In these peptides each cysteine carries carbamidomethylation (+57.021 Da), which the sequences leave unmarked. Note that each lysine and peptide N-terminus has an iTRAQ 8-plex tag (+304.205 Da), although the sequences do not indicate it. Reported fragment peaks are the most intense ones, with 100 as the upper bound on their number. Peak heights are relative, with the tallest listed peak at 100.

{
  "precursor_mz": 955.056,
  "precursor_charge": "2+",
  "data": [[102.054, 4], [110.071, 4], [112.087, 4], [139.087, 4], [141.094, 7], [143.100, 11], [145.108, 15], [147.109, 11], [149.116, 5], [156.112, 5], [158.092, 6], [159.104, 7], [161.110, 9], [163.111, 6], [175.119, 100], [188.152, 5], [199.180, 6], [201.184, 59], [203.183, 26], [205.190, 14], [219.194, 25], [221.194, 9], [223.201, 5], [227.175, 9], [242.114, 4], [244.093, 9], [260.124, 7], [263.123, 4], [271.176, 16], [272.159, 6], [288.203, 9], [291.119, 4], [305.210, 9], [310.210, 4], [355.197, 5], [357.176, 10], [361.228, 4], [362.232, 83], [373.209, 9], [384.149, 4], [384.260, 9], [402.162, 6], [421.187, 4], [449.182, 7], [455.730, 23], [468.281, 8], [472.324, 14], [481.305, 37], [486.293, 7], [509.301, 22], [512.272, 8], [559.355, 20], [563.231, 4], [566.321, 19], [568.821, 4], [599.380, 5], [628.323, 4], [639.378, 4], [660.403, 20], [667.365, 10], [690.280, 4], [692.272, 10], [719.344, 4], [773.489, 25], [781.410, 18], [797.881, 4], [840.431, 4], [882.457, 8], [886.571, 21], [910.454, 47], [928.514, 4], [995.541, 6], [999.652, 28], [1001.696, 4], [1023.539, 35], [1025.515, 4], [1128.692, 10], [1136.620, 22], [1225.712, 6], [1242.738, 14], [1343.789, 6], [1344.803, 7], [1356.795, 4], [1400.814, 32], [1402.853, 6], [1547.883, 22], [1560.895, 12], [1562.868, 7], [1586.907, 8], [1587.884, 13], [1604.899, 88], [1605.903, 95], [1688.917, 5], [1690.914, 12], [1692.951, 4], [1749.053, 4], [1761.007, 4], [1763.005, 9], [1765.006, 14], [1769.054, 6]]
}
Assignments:
175.119,y1 +R
288.203,y2 +I
472.324,y4 +AL
559.355,y5 +S
660.403,y6 +T
773.489,y7 +L
886.571,y8 +L
999.652,y9 +L
1128.692,y10 +E
1242.738,y11 +N
1343.789,y12 +T
1400.814,y13 +G
1547.883,y14 +F
362.232,b1 +G
509.301,b2 +F
566.321,b3 +G
667.365,b4 +T
781.410,b5 +N
910.454,b6 +E
1023.539,b7 +L
1136.620,b8 +L
158.092,y1-NH3
271.176,y2-NH3
384.260,y3-NH3
1225.712,y11-NH3
1604.899,b13-NH3
481.305,a2
639.378,a4
882.457,a6
995.541,a7
199.180,internal-LL-CO
227.175,internal-LL
242.114,internal-TSA-H2O
244.093,internal-NE
260.124,internal-TSA
272.159,internal-SAL
357.176,internal-NEL
373.209,internal-LTSA
402.162,internal-GTNE
102.054,imm(E)
112.087,imm(R-NH3)
305.210,tag ion
1344.803,y12 M+1
1605.903,b13-NH3 M+1
Sequence: GFGTNELLLTSALIR (confidence 99%)
Chemical formula: C79[13C]7H145N22[15N]O25; Theoretical neutral mass: 1908.0987 Da; Bonds covered: 13 of 14; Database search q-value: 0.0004; Organism: Phaeodactylum tricornutum

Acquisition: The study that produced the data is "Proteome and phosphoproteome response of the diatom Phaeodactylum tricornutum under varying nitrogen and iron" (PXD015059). Sample source (organism): Phaeodactylum tricornutum. The diatom Phaeodactylum tricornutum was grown under varying iron levels over a diel cycle, or under short-term nitrogen changes with different nitrogen sources. The proteome and phosphoproteome were profiled with iTRAQ labelling to find phosphorylation changes tied to nutrient status. Recorded for this sample: material: cells. Cleavage enzyme: trypsin. The instrument used was LTQ Orbitrap Velos.